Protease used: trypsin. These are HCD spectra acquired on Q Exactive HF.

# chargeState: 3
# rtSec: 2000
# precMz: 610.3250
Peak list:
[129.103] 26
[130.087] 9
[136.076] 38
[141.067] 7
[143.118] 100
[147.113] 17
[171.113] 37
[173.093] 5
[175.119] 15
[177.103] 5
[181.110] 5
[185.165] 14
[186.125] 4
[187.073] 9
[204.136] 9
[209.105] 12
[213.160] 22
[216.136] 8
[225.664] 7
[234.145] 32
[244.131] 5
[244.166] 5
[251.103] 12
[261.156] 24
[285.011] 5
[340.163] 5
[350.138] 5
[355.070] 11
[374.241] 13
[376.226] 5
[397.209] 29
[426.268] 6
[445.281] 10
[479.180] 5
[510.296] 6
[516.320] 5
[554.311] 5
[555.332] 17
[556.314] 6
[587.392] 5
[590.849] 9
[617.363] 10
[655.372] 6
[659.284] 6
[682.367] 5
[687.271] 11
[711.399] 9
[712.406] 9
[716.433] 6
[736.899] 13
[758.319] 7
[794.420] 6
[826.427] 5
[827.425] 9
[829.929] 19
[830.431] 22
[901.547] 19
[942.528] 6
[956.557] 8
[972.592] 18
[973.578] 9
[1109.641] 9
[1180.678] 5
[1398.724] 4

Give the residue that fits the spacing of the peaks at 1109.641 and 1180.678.
gap=71.037; residue=alanine (A); residue mass=71.037

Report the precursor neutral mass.
That works out to 1827.953 Da: (m/z − 1.00728) × 3.

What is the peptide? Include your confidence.
1) AVADYEAHAGKVTAALGGK, confident

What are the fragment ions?
129.103	y1-H2O
130.087	y1-NH3
136.076	Imm-Y
143.118	a2
147.113	y1
171.113	b2
173.093	int(TA)
181.110	int(AH-CO)
186.125	y2-H2O
187.073	int(AD)
204.136	y2
209.105	int(AH)
244.131	y3-NH3
261.156	y3
350.138	int(ADY)
374.241	y4
445.281	y5
479.180	int(ADYE)
516.320	y6
555.332	y12++
590.849	y13++
617.363	y7
655.372	y14++
716.433	y8
736.899	y15++
794.420	y16++
829.929	y17++
830.431	y17++ M+1
901.547	y10
972.592	y11
1109.641	y12
1180.678	y13

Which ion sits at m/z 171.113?
That's b2 at m/z 171.113, in other words the first 2 residues (AV), charge 1+.

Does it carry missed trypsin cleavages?
missed=1; after K11.

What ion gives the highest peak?
The m/z 143.118 peak is a2, meaning the first 2 residues (AV), charge 1+, minus CO.

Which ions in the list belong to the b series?
b2.